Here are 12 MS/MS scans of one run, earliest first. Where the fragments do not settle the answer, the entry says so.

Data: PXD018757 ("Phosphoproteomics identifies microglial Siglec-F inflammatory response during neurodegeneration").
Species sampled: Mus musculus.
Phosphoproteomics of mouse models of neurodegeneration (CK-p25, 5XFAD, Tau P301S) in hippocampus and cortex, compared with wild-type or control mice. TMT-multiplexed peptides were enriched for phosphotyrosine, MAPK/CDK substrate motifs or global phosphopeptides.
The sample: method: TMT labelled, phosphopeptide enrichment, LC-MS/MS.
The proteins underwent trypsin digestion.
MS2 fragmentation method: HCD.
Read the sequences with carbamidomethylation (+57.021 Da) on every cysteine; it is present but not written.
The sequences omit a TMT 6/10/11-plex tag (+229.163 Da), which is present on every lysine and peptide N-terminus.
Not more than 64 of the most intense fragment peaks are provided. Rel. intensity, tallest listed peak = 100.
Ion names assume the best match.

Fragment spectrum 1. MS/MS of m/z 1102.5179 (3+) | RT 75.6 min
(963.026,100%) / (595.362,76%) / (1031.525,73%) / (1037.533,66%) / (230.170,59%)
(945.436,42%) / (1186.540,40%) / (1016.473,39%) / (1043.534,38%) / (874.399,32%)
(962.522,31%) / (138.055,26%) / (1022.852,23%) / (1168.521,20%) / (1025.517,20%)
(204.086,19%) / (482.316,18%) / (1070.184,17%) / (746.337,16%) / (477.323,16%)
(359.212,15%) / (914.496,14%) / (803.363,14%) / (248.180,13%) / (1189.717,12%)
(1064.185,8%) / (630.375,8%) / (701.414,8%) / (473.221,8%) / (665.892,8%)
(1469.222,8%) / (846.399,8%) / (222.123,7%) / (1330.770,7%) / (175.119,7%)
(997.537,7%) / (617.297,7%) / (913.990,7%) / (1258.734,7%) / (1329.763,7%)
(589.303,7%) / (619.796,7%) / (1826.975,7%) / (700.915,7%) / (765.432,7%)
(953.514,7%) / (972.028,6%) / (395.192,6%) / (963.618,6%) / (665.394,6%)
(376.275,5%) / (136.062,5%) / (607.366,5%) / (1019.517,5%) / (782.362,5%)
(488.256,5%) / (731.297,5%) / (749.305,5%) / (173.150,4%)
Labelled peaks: y1 +K 376.275 | y2 +T 477.323 | y4 +KE 963.618 | y4++ 482.316 | y6 +PE 1189.717 | y6++ 595.362 | b1 +E 359.212 | b2 +E 488.256 | b3 +E 617.297 | b4 +E 746.337 | b5 +G 803.363 | b6 +A 874.399 | b7 +A 945.436 | b8 +A 1016.473 | y7-H3PO4 1258.734 | y8-H3PO4++ 665.394 | y9-H3PO4++ 700.915 | y10-H3PO4++ 765.432 | y13-H3PO4 1826.975 | y13-H3PO4++ 913.990 | y14-H3PO4++ 962.522 | b10-H3PO4 1186.540 | a3 589.303 | a6 846.399 | internal PPAE 395.192 | intact tag 230.170 | y8-H3PO4++ iso1 665.892 | y9-H3PO4++ iso1 701.414 | y13-H3PO4++ iso1 914.496
First choice: EEEEGAAATS(ph)PPAEEAAS(ph)PEKETK, probability 95%
Molecular formula: C125[13C]12H222N29[15N]3O57P2 | Matched intensity: 49%

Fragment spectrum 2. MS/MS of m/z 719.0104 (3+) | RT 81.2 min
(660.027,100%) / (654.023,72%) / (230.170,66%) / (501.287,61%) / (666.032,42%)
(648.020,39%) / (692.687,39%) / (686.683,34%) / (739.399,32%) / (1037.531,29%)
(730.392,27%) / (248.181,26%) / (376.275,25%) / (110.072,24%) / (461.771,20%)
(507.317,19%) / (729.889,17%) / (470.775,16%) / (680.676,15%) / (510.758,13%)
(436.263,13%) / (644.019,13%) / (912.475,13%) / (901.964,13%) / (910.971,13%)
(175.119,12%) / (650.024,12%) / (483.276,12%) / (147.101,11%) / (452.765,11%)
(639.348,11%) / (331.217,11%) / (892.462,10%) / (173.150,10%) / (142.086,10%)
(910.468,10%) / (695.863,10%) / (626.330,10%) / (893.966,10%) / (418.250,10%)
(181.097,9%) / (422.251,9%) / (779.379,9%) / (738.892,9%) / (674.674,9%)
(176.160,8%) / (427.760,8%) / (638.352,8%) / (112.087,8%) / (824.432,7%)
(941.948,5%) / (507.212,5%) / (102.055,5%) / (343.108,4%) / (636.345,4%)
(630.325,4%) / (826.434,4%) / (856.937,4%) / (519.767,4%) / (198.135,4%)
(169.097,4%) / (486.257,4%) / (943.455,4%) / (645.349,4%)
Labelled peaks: y1 +K 376.275 | y2 +M 507.317 | y3 +M 638.352 | y4 +T 739.399 | y5 +S 826.434 | y8 +PGG 1037.531 | b1 +T 331.217 | b2 +S 418.250 | y12-H3PO4++ 729.889 | b3-H3PO4 501.287 | b7-H3PO4++ 510.758 | imm R-NH3 112.087 | intact tag 230.170 | y12-H3PO4++ iso1 730.392
First choice: TST(ph)PVRS(ph)PGGSTMMK, probability 98%
Molecular formula: C78[13C]8H151N21[15N]2O32P2S2 | Matched intensity: 30%

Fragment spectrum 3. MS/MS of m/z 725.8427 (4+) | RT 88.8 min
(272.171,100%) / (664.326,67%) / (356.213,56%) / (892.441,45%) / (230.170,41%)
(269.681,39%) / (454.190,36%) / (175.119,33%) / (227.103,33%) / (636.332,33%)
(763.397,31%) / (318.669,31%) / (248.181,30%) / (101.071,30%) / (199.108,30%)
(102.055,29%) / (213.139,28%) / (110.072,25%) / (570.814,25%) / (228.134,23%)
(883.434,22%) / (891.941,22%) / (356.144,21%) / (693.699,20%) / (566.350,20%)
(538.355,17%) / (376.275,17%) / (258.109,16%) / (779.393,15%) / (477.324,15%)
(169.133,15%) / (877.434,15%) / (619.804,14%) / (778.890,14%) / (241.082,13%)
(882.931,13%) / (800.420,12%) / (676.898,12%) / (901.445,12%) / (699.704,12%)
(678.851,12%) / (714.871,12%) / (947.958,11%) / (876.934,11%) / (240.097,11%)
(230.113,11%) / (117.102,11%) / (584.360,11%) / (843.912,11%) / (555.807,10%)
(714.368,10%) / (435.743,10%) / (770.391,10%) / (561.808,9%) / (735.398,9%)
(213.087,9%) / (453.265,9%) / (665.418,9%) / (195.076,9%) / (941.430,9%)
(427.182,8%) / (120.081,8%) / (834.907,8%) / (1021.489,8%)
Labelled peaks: y1 +R 175.119 | y2 +P 272.171 | y8++ 619.804 | b2 +GS(ph) 454.190 | b4 +PI 664.326 | b5 +V 763.397 | y8-H3PO4++ 570.814 | y10-H3PO4++ 678.851 | y11-H3PO4++ 714.368 | y12-H3PO4++ 778.890 | y14-H3PO4++ 891.941 | b2-H3PO4 356.213 | b3-H3PO4 453.265 | b4-H3PO4 566.350 | b5-H3PO4 665.418 | a4 636.332 | a5 735.398 | internal EPE 356.144 | internal PEEA 427.182 | internal EPK 584.360 | imm Q 101.071 | imm E 102.055 | intact tag 230.170 | y11-H3PO4++ iso1 714.871 | y12-H3PO4++ iso1 779.393 | y14-H3PO4++ iso1 892.441
First choice: GS(ph)PIVQEPEEASEPKEESS(ph)PR, probability 80% or GS(ph)PIVQEPEEASEPKEES(ph)SPR, probability 20%
The site of the modification is ambiguous.

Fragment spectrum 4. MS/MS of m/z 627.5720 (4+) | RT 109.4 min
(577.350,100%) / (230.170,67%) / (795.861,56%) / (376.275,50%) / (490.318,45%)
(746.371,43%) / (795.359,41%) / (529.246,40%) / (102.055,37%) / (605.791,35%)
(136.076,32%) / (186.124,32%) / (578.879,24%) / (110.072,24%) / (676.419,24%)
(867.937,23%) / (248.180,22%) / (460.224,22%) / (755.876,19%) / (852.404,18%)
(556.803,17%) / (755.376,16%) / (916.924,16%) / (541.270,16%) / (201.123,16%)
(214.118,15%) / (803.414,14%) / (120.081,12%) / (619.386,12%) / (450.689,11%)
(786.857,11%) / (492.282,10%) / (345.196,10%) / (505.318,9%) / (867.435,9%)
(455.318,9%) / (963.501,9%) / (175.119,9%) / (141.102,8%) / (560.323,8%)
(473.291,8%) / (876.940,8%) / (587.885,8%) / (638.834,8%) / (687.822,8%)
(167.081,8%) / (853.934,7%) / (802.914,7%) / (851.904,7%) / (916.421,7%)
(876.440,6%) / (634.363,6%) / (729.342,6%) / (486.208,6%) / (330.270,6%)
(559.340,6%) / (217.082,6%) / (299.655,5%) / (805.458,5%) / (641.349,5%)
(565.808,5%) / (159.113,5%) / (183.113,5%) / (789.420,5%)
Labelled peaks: y1 +K 376.275 | y2 +N 490.318 | y3 +S 577.350 | y4 +V 676.419 | y5 +E 805.458 | b1 +D 345.196 | b2 +D 460.224 | b5++ +S(ph)PK 541.270 | b6++ +E 605.791 | b9++ +YTD 795.359 | b10++ +L 851.904 | b11++ +E 916.421 | y2-NH3 473.291 | y3-H2O 559.340 | y3-NH3 560.323 | b3-H3PO4 529.246 | b5-H3PO4++ 492.282 | b6-H3PO4++ 556.803 | b9-H3PO4++ 746.371 | b10-H3PO4++ 802.914 | b11-H3PO4++ 867.435 | internal TD 217.082 | internal PK 455.318 | internal PKEYTD 963.501 | imm E 102.055 | imm Y 136.076 | intact tag 230.170 | b9++ iso1 795.861 | b10-H3PO4++ iso1 803.414
First choice: DDS(ph)PKEYTDLEVSNK, probability 99%
Molecular formula: C97[13C]12H175N21[15N]3O40P | Matched intensity: 65%

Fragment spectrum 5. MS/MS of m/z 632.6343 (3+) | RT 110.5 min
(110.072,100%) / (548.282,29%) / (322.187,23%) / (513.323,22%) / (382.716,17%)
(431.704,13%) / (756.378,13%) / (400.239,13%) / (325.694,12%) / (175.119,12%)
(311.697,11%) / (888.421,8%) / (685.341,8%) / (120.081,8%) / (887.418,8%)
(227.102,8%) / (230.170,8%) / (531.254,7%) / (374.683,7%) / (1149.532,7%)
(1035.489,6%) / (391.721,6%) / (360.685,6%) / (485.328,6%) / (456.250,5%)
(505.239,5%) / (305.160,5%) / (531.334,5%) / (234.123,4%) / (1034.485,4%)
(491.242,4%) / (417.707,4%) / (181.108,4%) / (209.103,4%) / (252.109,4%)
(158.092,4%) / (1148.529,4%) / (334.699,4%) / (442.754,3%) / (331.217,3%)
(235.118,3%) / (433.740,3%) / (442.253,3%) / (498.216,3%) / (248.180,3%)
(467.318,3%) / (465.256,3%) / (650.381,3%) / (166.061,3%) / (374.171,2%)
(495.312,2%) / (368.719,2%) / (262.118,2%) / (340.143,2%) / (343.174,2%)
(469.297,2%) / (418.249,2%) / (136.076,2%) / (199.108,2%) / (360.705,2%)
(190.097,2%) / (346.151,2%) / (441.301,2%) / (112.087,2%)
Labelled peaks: y1 +R 175.119 | y2 +F 322.187 | y4 +PE 548.282 | y5 +H 685.341 | y5++ 343.174 | y6 +A 756.378 | y7 +M 887.418 | y8 +F 1034.485 | y9 +N 1148.529 | b1 +T 331.217 | b2 +S(ph) 498.216 | b4++ +IH 374.683 | b5++ +N 431.704 | b6++ +F 505.239 | y1-NH3 158.092 | y2-NH3 305.160 | y4-NH3 531.254 | b2-H3PO4 400.239 | b3-H3PO4 513.323 | b4-H3PO4 650.381 | b4-H3PO4++ 325.694 | b5-H3PO4++ 382.716 | b6-H3PO4++ 456.250 | internal AH-CO 181.108 | internal PE-CO 199.108 | internal AH 209.103 | internal PE 227.102 | internal NF-CO 234.123 | internal HP 235.118 | internal HN 252.109 | internal NF 262.118 | internal MAH 340.143 | internal PEF 374.171 | imm H 110.072 | imm R-NH3 112.087 | imm F 120.081 | intact tag 230.170 | y7 iso1 888.421
First choice: TS(ph)IHNFMAHPEFR, probability 95%
Molecular formula: C79[13C]4H124N22[15N]O24PS | Matched intensity: 80%

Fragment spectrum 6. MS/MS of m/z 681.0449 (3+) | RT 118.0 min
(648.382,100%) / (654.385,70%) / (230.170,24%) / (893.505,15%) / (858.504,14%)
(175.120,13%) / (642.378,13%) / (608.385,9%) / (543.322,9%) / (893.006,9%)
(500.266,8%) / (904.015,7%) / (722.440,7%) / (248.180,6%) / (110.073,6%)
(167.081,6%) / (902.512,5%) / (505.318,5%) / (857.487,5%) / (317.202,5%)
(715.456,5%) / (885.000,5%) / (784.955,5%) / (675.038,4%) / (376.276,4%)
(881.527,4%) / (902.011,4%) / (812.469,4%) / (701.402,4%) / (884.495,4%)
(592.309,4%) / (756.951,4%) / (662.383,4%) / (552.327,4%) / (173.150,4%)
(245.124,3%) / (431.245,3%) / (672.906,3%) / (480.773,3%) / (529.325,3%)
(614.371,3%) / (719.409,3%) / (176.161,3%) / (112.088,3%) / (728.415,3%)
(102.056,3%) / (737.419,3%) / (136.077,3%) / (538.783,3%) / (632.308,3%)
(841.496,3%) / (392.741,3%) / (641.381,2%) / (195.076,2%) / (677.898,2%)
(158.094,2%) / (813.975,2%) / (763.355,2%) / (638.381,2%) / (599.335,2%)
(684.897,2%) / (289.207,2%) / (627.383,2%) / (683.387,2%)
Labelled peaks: y1 +R 175.120 | y6 662.383 | y8 +PV 858.504 | y9++ +K 608.385 | y10++ +E 672.906 | y11++ +V 722.440 | b1 +S 317.202 | b2 +N 431.245 | b6++ 592.309 | y1-NH3 158.094 | y2-NH3 245.124 | y12-H3PO4++ 756.951 | y13-H3PO4++ 813.975 | b3-H3PO4 500.266 | b4-H3PO4 599.335 | b6-H3PO4++ 543.322 | b8-H3PO4++ 641.381 | b9-H3PO4++ 684.897 | b10-H3PO4++ 728.415 | b11-H3PO4++ 784.955 | b12-H3PO4++ 841.496 | a1 289.207 | p-H3PO4+++ 648.382 | p-H2O+++ 675.038 | imm E 102.056 | imm R-NH3 112.088 | intact tag 230.170
First choice: SNS(ph)VEKPVSSLLSR, probability 99%
Molecular formula: C79[13C]8H152N21[15N]2O30P | Matched intensity: 51%

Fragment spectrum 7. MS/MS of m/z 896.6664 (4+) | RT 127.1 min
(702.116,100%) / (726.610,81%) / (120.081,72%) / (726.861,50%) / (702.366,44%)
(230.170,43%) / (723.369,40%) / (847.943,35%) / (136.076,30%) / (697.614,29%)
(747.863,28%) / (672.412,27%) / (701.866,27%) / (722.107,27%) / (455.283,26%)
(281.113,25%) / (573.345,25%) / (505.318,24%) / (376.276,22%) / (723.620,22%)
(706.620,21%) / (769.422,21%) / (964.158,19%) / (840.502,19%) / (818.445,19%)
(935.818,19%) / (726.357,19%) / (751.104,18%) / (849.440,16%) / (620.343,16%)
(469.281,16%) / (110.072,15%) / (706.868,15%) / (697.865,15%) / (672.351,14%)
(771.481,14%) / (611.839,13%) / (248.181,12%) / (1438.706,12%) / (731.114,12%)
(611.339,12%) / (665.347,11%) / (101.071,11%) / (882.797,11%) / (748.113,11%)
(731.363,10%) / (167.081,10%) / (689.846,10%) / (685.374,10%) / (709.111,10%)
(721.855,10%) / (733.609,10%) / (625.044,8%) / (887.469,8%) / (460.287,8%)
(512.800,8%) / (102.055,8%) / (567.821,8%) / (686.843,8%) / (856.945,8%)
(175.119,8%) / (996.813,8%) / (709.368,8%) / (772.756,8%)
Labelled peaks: y1 +K 376.276 | y2 +E 505.318 | y3 +D 620.343 | y5 +PT 818.445 | b3 +TLE 573.345 | b4 +V 672.412 | b5 +V 771.481 | y6-H3PO4 887.469 | y10-H3PO4 1438.706 | b6-H3PO4 840.502 | imm Q 101.071 | imm E 102.055 | imm H 110.072 | imm Y 136.076 | intact tag 230.170
First choice: TLEVVS(ph)PSQSVTGSAGHTPYYQS(ph)PTDEK, probability 85% or something unlisted, probability 15%
Molecular formula: C144[13C]8H239N35[15N]2O58P2 | Matched intensity: 22%

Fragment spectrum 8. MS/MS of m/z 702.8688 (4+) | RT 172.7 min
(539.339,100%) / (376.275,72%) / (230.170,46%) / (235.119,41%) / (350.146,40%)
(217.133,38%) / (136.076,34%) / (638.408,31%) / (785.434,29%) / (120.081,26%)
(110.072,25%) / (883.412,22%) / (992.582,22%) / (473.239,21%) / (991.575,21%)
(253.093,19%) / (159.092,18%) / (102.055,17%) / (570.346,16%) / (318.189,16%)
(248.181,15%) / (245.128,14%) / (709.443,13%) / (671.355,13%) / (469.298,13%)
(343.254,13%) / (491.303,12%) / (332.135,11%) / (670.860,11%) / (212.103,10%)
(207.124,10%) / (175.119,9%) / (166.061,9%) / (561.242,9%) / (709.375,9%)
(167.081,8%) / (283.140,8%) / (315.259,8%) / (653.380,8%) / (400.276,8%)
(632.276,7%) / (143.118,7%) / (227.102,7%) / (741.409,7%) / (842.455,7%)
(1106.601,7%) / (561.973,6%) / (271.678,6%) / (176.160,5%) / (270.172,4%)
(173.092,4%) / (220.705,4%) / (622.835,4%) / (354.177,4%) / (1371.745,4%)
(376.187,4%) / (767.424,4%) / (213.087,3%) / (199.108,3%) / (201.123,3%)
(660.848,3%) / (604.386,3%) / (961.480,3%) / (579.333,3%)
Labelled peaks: y1 +K 376.275 | y2 +Y 539.339 | y2++ 270.172 | y3 +V 638.408 | y4 +A 709.443 | y7 +PNA 991.575 | y8 +D 1106.601 | y10++ +PH 670.860 | b1 +I 343.254 | b2 +G 400.276 | b6 883.412 | b3-H3PO4 469.298 | b4-H3PO4 570.346 | b6-H3PO4 785.434 | a1 315.259 | internal PH-CO 207.124 | internal NP 212.103 | internal DP 213.087 | internal PF-CO 217.133 | internal PH 235.119 | internal PF 245.128 | internal HD 253.093 | internal PNA 283.140 | internal PHD 350.146 | internal PNAA 354.177 | internal FLD 376.187 | internal PFLD 473.239 | internal PHDPN 561.242 | internal PHDPNA 632.276 | imm H 110.072 | imm F 120.081 | imm Y 136.076 | intact tag 230.170 | y7 iso1 992.582
First choice: IGS(ph)TTNPFLDIPHDPNAAVYK, probability 85% or IGST(ph)TNPFLDIPHDPNAAVYK, probability 10% or IGSTT(ph)NPFLDIPHDPNAAVYK, probability 5%
The site of the modification is ambiguous.
Molecular formula: C119[13C]8H197N28[15N]2O39P | Matched intensity: 77%

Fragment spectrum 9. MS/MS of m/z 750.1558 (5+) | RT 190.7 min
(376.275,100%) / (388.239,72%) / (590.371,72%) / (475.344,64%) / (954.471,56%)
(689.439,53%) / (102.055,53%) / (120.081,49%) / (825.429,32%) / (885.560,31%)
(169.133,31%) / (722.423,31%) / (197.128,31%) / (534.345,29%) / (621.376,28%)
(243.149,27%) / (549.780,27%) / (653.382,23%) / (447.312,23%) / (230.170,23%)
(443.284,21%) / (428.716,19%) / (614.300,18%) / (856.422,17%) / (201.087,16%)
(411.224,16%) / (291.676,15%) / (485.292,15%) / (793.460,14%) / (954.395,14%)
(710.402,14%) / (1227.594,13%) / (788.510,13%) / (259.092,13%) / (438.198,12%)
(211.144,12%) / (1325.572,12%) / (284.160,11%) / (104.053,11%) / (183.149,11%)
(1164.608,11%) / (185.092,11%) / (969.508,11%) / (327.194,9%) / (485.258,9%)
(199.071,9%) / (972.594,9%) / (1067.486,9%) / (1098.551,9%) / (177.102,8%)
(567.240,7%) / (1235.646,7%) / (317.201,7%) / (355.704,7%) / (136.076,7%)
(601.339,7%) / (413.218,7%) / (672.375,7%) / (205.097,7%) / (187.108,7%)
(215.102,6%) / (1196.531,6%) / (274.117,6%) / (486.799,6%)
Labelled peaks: y1 +K 376.275 | y2 +V 475.344 | y3 +D 590.371 | y4 +V 689.439 | y5 +V 788.510 | y6 +P 885.560 | y6++ 443.284 | y7 +S 972.594 | y7++ 486.799 | b1 +S 317.201 | b2 +A 388.239 | b3 +P 485.292 | b5 +PA 653.382 | b6 +G 710.402 | b7 +D 825.429 | b8 +E 954.471 | b10 +PL 1164.608 | b11 +A 1235.646 | internal PV-CO 169.133 | internal GF-CO 177.102 | internal PL-CO 183.149 | internal SP 185.092 | internal VD-CO 187.108 | internal PV 197.128 | internal AE 201.087 | internal GF 205.097 | internal PL 211.144 | internal VD 215.102 | internal SPV 284.160 | internal EPLA 411.224 | internal PPAGD 438.198 | internal PPAGDE 567.240 | imm E 102.055 | imm F 120.081 | intact tag 230.170
First choice: SAPPAGDEPLAETES(ph)ES(ph)EAELAGFSPVVDVK, probability 35% or SAPPAGDEPLAET(ph)ES(ph)ESEAELAGFSPVVDVK, probability 30% or SAPPAGDEPLAET(ph)ESES(ph)EAELAGFSPVVDVK, probability 30%
The site of the modification is ambiguous.

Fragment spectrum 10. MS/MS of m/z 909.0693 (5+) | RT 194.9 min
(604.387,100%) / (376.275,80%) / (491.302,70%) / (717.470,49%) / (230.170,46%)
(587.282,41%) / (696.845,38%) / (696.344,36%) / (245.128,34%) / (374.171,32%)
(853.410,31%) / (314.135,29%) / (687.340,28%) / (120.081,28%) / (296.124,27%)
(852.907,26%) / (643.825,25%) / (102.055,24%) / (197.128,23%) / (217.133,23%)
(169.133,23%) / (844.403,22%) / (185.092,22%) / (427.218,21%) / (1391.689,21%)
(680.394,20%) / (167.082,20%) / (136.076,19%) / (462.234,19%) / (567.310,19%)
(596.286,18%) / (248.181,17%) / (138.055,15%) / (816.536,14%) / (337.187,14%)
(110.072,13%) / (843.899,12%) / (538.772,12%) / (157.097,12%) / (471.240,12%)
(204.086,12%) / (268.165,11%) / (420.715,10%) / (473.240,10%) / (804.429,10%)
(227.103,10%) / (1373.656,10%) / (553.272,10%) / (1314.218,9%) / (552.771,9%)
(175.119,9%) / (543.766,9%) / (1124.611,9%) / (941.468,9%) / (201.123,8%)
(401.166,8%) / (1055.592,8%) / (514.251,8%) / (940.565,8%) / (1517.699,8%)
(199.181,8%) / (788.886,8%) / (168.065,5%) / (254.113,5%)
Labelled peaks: y1 +K 376.275 | y2 +D 491.302 | y3 +I 604.387 | y4 +I 717.470 | y5 +V 816.536 | b3 +AEH 567.310 | b4 +I 680.394 | b5++ +C 420.715 | b6 +T 941.468 | b6++ 471.240 | b7++ +Y 552.771 | b8++ +S 596.286 | b10 +LS 1391.689 | b10++ 696.344 | b13++ +PSE 852.907 | b6-H2O++ 462.234 | b7-H2O++ 543.766 | b8-H2O++ 587.282 | b9-H2O++ 643.825 | b10-H2O++ 687.340 | b13-H2O++ 843.899 | internal SP-CO 157.097 | internal SP-H2O 167.082 | internal PV-CO 169.133 | internal SP 185.092 | internal PV 197.128 | internal SL 201.123 | internal PF-CO 217.133 | internal PE 227.103 | internal PF 245.128 | internal PVA 268.165 | internal PSE-H2O 296.124 | internal PSE 314.135 | internal PFE 374.171 | internal SPSE 401.166 | internal PSEL 427.218 | internal PFEV 473.240 | imm E 102.055 | imm H 110.072 | imm F 120.081 | imm Y 136.076 | intact tag 230.170 | b7++ iso1 553.272 | b10++ iso1 696.845 | b13-H2O++ iso1 844.403 | b13++ iso1 853.410
First choice: AEHICTYSLSPSELPVASVEKDSPES(ph)PFEVIIDK, probability 35% or AEHICTYSLSPSELPVASVEKDS(ph)PESPFEVIIDK, probability 30% or AEHICTYSLSPSELPVAS(ph)VEKDSPESPFEVIIDK, probability 10% or AEHICTYSLSPS(ph)ELPVASVEKDSPESPFEVIIDK, probability 5% or something unlisted, probability 20%
The site of the modification is ambiguous.

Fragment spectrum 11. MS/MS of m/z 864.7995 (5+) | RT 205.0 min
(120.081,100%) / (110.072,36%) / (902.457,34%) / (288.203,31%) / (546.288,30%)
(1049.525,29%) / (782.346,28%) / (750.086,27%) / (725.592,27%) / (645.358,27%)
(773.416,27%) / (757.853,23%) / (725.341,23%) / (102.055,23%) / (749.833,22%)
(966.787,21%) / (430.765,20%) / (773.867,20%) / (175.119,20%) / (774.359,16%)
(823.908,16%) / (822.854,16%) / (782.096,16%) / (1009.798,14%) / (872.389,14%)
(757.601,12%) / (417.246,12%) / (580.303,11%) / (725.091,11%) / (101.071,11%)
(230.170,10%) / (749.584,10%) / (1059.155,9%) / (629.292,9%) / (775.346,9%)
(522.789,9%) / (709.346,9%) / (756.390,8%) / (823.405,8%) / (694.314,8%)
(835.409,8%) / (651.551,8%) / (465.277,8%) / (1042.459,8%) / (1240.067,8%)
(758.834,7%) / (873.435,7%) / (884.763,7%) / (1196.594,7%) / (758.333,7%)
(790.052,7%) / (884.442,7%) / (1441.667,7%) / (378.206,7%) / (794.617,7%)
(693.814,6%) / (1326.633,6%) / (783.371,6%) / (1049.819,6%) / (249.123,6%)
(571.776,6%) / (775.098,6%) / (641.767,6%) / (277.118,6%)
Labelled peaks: y1 +R 175.119 | y2 +I 288.203 | y3 +E 417.246 | y4 +E 546.288 | y5 +V 645.358 | y6 +Q 773.416 | y7 +E 902.457 | y8 +F 1049.525 | y9 +F 1196.594 | b4++ 430.765 | b6++ +S(ph)D 571.776 | b7++ +D 629.292 | b8++ +E 693.814 | b9++ +E 758.333 | b10++ +E 822.854 | b11++ +V 872.389 | y6-NH3 756.390 | y6-H2O++ 378.206 | y7-H2O 884.442 | b5-H3PO4++ 465.277 | b6-H3PO4++ 522.789 | b7-H3PO4++ 580.303 | b9-H3PO4++ 709.346 | b10-H3PO4++ 773.867 | b11-H3PO4++ 823.405 | internal EF-CO 249.123 | internal EF 277.118 | imm Q 101.071 | imm E 102.055 | imm H 110.072 | imm F 120.081 | intact tag 230.170 | b8++ iso1 694.314 | b9++ iso1 758.834
First choice: SAKDS(ph)DDEEEVVHVDRDHFMDEFFEQVEEIR, probability 80% or S(ph)AKDSDDEEEVVHVDRDHFMDEFFEQVEEIR, probability 15%
The site of the modification is ambiguous.

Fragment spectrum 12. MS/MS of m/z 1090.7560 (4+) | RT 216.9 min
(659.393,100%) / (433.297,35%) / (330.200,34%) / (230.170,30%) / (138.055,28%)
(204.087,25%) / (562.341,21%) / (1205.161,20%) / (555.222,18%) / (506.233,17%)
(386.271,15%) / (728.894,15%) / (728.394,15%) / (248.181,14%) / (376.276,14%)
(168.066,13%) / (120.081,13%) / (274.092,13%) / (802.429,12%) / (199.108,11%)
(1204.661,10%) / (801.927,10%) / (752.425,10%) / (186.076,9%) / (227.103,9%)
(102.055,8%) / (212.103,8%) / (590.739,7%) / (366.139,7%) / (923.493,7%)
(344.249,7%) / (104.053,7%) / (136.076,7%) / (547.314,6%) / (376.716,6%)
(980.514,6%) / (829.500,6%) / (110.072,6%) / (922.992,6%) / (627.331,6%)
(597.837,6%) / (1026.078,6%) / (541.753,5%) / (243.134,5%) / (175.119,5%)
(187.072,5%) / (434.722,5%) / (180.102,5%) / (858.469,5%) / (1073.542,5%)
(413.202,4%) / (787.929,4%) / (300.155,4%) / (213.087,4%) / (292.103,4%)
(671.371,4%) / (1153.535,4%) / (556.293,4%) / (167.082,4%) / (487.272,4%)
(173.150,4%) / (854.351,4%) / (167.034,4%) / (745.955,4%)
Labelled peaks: y1 +K 376.276 | y2 +G 433.297 | y3 +E 562.341 | y4 +P 659.393 | y4++ 330.200 | y6 +GI 829.500 | b1 +R 386.271 | b5 752.425 | b5++ 376.716 | b8++ +VLE 547.314 | b9++ +T 597.837 | b10++ +F 671.371 | b11++ +N 728.394 | b12++ +F 801.927 | b13++ +L 858.469 | b14++ +E 922.992 | internal AD 187.072 | internal PE-CO 199.108 | internal PE 227.103 | internal LE 243.134 | internal IEG 300.155 | imm E 102.055 | imm M 104.053 | imm F 120.081 | intact tag 230.170 | b11++ iso1 728.894 | b12++ iso1 802.429 | b14++ iso1 923.493
First choice: RPPGDVLETFNFLENADDS(ph)DEEENDMIEGIPEGK, probability 90%
Molecular formula: C178[13C]8H286N43[15N]2O71PS | Matched intensity: 58%